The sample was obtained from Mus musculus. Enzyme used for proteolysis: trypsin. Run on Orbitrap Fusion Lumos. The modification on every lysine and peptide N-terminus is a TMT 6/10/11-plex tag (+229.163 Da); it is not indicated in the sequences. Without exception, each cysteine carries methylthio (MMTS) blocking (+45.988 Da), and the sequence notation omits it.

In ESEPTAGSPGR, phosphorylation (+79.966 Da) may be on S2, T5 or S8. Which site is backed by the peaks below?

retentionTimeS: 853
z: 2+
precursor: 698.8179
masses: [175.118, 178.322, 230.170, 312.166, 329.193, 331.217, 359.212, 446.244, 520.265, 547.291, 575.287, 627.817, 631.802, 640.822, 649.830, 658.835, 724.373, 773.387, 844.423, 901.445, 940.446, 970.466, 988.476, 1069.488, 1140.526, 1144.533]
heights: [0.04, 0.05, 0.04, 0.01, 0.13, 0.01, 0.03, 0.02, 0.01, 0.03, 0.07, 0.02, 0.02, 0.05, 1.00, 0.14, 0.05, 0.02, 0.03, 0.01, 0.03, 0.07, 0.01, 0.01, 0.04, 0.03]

b5 at 773.387, b6 at 844.423 and b7 at 901.445 will fit S8 but will not fit T5. b3 at 575.287, b5 at 773.387 and b6 at 844.423 will fit S8 but will not fit S2. The site is S8: ESEPTAGS[Phospho]PGR.

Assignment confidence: 99%
Peak labels:
- 175.118: y1
- 230.170: intact tag
- 312.166: y3-NH3
- 329.193: y3
- 331.217: a1
- 359.212: b1
- 446.244: b2
- 547.291: a3
- 575.287: b3
- 649.830: precursor-H3PO4++
- 724.373: y8-H3PO4
- 773.387: b5
- 844.423: b6
- 901.445: b7
- 940.446: y10-H3PO4
- 970.466: b8-H3PO4